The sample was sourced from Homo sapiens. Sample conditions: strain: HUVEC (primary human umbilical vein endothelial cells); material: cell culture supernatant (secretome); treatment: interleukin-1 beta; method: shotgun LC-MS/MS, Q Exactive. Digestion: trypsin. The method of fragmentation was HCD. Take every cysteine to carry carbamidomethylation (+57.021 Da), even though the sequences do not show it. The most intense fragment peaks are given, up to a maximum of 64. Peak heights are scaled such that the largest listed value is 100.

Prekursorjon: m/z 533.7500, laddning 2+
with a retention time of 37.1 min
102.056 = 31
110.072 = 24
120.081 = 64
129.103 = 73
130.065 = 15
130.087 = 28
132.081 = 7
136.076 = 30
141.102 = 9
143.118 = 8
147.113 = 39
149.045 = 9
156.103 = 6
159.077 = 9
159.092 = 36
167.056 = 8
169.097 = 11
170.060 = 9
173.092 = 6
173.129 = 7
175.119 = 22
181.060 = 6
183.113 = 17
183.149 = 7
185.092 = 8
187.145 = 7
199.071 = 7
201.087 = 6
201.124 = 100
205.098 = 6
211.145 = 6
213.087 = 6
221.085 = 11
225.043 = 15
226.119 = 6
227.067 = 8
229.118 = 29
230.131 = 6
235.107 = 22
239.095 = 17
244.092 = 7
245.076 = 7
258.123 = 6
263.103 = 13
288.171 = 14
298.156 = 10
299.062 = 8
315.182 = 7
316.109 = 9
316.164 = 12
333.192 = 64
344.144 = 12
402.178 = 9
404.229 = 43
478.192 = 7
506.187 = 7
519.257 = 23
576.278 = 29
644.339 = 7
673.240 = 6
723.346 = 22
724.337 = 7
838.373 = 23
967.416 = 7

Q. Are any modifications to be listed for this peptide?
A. Yes. Mods: deamidation on N6.

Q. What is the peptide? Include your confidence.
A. VEDFGN[+0.9840]AWK 90%

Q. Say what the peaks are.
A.
102.06 → Imm-E
120.08 → Imm-F
129.10 → y1-H2O
130.09 → y1-NH3
147.11 → y1
159.09 → Imm-W
201.12 → a2
205.10 → int(FG)
227.07 → int(ED-H2O)
229.12 → b2
230.13 → int(AW-CO)
235.11 → int(DF-CO)
244.09 → int(GN[+0.9840]A)
245.08 → int(ED)
258.12 → int(AW)
263.10 → int(DF)
315.18 → y2-H2O
316.16 → y2-NH3
333.19 → y2
344.14 → b3
404.23 → y3
519.26 → y4
576.28 → y5
723.35 → y6
838.37 → y7
967.42 → y8

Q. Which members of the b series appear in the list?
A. b2 and b3.

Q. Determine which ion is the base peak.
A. You are looking at a2 at m/z 201.124, which corresponds to the first 2 residues (VE), charge 1+, minus CO.

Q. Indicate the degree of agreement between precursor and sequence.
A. A theoretical m/z of 533.7456 puts the error at +8.2 ppm.